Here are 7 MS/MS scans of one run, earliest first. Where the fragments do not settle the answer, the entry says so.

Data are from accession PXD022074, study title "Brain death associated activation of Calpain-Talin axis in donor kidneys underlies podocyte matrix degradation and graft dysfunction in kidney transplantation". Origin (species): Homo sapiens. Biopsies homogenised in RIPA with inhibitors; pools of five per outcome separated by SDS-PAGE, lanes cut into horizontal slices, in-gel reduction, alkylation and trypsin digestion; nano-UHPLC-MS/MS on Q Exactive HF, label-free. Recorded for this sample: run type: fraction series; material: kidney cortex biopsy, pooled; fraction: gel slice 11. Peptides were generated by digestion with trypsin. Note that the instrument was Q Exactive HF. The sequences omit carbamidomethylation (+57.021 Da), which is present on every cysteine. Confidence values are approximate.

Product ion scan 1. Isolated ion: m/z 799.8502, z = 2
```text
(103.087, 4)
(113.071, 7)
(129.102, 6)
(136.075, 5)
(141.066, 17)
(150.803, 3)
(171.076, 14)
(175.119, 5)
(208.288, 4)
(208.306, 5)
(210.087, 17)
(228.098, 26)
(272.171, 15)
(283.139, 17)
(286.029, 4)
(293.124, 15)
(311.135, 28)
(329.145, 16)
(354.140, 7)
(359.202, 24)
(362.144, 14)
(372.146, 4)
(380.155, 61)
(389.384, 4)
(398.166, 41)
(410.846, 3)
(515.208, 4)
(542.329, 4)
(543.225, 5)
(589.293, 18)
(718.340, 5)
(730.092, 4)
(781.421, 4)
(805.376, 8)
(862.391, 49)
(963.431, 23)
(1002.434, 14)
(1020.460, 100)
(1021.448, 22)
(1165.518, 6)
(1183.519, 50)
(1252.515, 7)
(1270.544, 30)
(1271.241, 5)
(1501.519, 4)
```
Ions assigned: 175.119 = y1 +R, 272.171 = y2 +P, 359.202 = y3 +S, 589.293 = y5 +TE, 718.340 = y6 +E, 805.376 = y7 +S, 862.391 = y8 +G, 963.431 = y9 +T, 1020.460 = y10 +G, 1183.519 = y11 +Y, 1270.544 = y12 +S, 141.066 = b2 +(+26.02)-GG, 228.098 = b3 +S, 329.145 = b4 +T, 1165.518 = y11-H2O, 210.087 = b3-H2O, 311.135 = b4-H2O, 398.166 = b5-H2O, 113.071 = a2, 136.075 = imm. Y
Sequences that fit:
1) (+26.02)-GGSTSYGTGSETESPR [0.85]
Modified residues: an acetaldehyde adduct on the N-terminus | Calculated mass: 1597.6856 Da | Bond coverage: 13 of 15 | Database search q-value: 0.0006

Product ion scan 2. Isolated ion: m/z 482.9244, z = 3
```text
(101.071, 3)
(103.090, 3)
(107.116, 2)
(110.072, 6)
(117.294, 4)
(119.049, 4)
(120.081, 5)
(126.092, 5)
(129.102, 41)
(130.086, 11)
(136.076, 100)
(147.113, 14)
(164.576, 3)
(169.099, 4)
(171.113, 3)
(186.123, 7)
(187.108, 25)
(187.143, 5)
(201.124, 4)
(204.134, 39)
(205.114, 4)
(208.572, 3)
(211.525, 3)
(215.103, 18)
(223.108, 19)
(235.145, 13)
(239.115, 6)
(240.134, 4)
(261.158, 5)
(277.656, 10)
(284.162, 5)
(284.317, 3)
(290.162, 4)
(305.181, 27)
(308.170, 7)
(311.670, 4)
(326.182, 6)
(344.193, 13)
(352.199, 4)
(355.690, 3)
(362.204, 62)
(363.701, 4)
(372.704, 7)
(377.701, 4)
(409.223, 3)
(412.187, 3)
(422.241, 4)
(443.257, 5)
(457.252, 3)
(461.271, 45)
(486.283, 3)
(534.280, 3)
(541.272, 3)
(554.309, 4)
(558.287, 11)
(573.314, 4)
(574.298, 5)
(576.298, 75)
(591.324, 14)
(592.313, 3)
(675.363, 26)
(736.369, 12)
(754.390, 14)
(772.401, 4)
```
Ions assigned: 147.113 = y1 +K, 204.134 = y2 +G, 305.181 = y3 +T, 362.204 = y4 +G, 461.271 = y5 +V, 576.298 = y6 +D, 675.363 = y7 +V, 171.113 = b1 +(+42.01)-K, 308.170 = b2 +H, 409.223 = b3 +T, 205.114 = b3++, 772.401 = b6 +LSY, 129.102 = y1-H2O, 130.086 = y1-NH3, 186.123 = y2-H2O, 187.108 = y2-NH3, 344.193 = y4-H2O, 443.257 = y5-H2O, 558.287 = y6-H2O, 290.162 = b2-H2O, 591.324 = b5-H2O, 592.313 = b5-NH3, 754.390 = b6-H2O, 377.701 = b6-H2O++, 534.280 = b9-H2O++, 201.124 = int(LS), 215.103 = int(VD), 239.115 = int(HT), 352.199 = int(HTL), 110.072 = imm. H, 136.076 = imm. Y
Sequences that fit:
1) (+42.01)-KHTLSYVDVGTGK [0.90]
Modified residues: acetylation on the N-terminus | Molecular formula: C64H103N17O21 | Calculated mass: 1445.7514 Da | Bond coverage: 10 of 12 | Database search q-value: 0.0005

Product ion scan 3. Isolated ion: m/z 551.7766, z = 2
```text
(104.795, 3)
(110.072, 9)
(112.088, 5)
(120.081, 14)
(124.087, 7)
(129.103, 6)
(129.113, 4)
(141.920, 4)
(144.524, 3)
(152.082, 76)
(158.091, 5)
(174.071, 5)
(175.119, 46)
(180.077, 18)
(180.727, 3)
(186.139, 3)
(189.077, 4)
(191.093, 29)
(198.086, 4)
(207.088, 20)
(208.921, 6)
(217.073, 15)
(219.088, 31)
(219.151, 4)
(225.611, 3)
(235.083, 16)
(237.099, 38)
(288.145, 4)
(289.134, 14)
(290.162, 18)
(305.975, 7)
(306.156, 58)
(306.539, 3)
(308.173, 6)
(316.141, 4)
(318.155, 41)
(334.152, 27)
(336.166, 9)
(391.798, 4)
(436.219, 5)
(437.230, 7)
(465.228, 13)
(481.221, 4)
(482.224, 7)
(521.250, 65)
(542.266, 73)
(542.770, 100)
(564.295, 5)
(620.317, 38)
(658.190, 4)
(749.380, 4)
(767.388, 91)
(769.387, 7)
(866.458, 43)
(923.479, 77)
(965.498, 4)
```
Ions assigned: 175.119 = y1 +R, 306.156 = y2 +M, 521.250 = y5 +GSA, 620.317 = y6 +V, 767.388 = y7 +F, 866.458 = y8 +V, 923.479 = y9 +G, 180.077 = b1 +(+42.01)-H, 237.099 = b2 +G, 336.166 = b3 +V, 158.091 = y1-NH3, 289.134 = y2-NH3, 749.380 = y7-H2O, 219.088 = b2-H2O, 318.155 = b3-H2O, 465.228 = b4-H2O, 564.295 = b5-H2O, 152.082 = a1, 308.173 = a3, 542.770 = p-H2O++, 110.072 = imm. H, 112.088 = imm. R-NH3, 120.081 = imm. F, 129.113 = imm. R
Sequences that fit:
1) (+42.01)-HGVFVGSAMR [0.90]
Modified residues: acetylation on the N-terminus | Molecular formula: C48H75N15O13S | Calculated mass: 1101.5389 Da | Bond coverage: 7 of 9 | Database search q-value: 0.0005

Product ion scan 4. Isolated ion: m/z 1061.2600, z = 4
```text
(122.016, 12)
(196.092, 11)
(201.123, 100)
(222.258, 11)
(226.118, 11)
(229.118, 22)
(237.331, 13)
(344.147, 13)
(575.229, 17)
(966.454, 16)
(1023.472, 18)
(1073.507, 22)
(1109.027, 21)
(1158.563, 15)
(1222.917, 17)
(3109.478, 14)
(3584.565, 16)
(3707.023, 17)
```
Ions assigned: 966.454 = y17++, 1073.507 = y19++ +VN(+0.98), 1109.027 = y20++ +A, 1158.563 = y21++ +V, 1222.917 = y34+++, 229.118 = b2 +DI, 344.147 = b3 +D, 575.229 = b6 +SGS, 201.123 = a2
Sequences that fit:
1) DIDSGSPAEEAGLKNNDLVVAVN(+0.98)GESVETLDHDSVVEM(+15.99)IR as its M+1 isotope [0.60]

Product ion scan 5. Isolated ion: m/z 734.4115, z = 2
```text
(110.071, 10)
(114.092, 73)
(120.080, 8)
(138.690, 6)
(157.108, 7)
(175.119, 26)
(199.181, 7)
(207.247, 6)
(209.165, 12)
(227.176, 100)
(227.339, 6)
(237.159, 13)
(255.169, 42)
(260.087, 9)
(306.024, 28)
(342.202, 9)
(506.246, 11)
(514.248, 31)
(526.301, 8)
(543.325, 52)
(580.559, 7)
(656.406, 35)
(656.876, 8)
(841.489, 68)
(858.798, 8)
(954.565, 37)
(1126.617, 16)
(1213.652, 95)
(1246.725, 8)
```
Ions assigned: 175.119 = y1 +R, 543.325 = y5, 656.406 = y6 +L, 841.489 = y8 +GQ, 954.565 = y9 +L, 1126.617 = y11 +GD, 1213.652 = y12 +S, 255.169 = b2 +(+42.01)-VL, 342.202 = b3 +S, 514.248 = b5 +GD, 157.108 = y1-H2O, 526.301 = y5-NH3, 237.159 = b2-H2O, 114.092 = a1, 227.176 = a2, 260.087 = int(SGD)
Sequences that fit:
1) (+42.01)-VLSGDLGQLPTGIR [0.80]

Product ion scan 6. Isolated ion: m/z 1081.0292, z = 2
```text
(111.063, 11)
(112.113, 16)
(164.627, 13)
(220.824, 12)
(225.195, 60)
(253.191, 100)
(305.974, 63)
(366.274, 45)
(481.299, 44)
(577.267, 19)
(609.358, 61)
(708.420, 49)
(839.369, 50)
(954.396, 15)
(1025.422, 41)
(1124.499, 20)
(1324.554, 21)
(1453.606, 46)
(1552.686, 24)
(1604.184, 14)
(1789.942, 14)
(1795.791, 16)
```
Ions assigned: 577.267 = y4, 839.369 = y6 +FD, 954.396 = y7 +D, 1025.422 = y8 +A, 1124.499 = y9 +V, 1453.606 = y12 +EEA, 1552.686 = y13 +V, 1795.791 = y15 +DQ, 253.191 = b2 +(+26.02)-IL, 366.274 = b3 +L, 481.299 = b4 +D, 609.358 = b5 +Q, 708.420 = b6 +V, 112.113 = a1, 225.195 = a2
Sequences that fit:
1) (+26.02)-ILLDQVEEAVADFDECIR [0.90]
Modified residues: an acetaldehyde adduct on the N-terminus | Calculated mass: 2160.0409 Da | Bond coverage: 10 of 17 | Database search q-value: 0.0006

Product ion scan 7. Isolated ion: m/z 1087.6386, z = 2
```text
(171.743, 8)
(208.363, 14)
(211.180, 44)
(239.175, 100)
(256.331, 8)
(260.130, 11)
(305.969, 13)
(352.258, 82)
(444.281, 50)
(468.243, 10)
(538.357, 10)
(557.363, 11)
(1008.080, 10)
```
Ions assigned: 444.281 = y4, 557.363 = y5 +L, 239.175 = b2 +(+26.02)-VL, 352.258 = b3 +L, 538.357 = b5 +VS, 211.180 = a2, 468.243 = int(PELQ)
Sequences that fit:
1) (+26.02)-VLLVSPELQAAVEEILPSLK [0.40]